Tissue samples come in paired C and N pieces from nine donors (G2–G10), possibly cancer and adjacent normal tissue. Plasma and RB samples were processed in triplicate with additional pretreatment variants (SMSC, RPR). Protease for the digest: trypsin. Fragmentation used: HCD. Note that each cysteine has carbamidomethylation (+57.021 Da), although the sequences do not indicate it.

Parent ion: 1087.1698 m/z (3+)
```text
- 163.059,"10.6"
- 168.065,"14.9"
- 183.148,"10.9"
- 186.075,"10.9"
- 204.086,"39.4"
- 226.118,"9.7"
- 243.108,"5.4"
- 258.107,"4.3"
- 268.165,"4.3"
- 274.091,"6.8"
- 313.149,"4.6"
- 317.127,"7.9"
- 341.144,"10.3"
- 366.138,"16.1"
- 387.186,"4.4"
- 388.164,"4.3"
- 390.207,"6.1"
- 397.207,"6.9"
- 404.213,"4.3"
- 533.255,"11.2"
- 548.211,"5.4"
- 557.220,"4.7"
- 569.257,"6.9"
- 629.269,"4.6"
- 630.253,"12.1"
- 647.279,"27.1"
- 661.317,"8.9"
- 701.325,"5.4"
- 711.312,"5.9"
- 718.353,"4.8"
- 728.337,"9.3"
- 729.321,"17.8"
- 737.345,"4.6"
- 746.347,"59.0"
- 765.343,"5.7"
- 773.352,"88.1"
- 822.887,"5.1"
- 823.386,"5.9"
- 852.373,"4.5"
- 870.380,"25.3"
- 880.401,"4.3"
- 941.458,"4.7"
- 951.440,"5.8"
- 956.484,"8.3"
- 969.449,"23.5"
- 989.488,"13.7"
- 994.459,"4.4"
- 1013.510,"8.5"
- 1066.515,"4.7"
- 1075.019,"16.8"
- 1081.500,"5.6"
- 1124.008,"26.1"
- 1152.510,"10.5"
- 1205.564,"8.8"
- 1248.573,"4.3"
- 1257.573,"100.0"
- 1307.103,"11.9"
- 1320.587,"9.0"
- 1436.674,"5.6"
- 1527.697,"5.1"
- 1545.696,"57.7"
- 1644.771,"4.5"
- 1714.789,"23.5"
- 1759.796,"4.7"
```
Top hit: SSMQNVVPIGEGDSVDVPQDSESQLQEQEK (confidence 90%)
PTMs: none; Theoretical neutral mass: 3258.4834 Da; Intensity explained: 69%; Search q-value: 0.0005; Order taken from the database: S1-N5, P8-I9, E11-V15, P18-Q19, S21-E22, S23-L25, Q28-K30
Matched peaks:
- 404.21: y3
- 533.26: y4
- 661.32: y5
- 989.49: y8
- 1205.56: y10
- 1320.59: y11
- 1545.70: y13
- 773.35: y13 2+
- 1644.77: y14
- 822.89: y14 2+
- 1759.80: y15
- 880.40: y15 2+
- 1152.51: y21 2+
- 1257.57: y23 2+
- 1307.10: y24 2+
- 548.21: b5
- 647.28: b6
- 746.35: b7
- 956.48: b9
- 1013.51: b10
- 1714.79: b17
- 387.19: y3-NH3
- 1527.70: y13-H2O
- 1248.57: y23-H2O 2+
- 629.27: b6-H2O
- 630.25: b6-NH3
- 728.34: b7-H2O
- 729.32: b7-NH3
- 718.35: a7
- 1081.50: parent-NH3 3+
- 226.12: int. PQ
- 243.11: int. QN
- 258.11: int. QE
- 268.17: int. PIG
- 341.14: int. PQD
- 397.21: int. PIGE
- 557.22: int. PQDSE
- 569.26: int. PIGEGD
- 823.39: y14 2+ 13C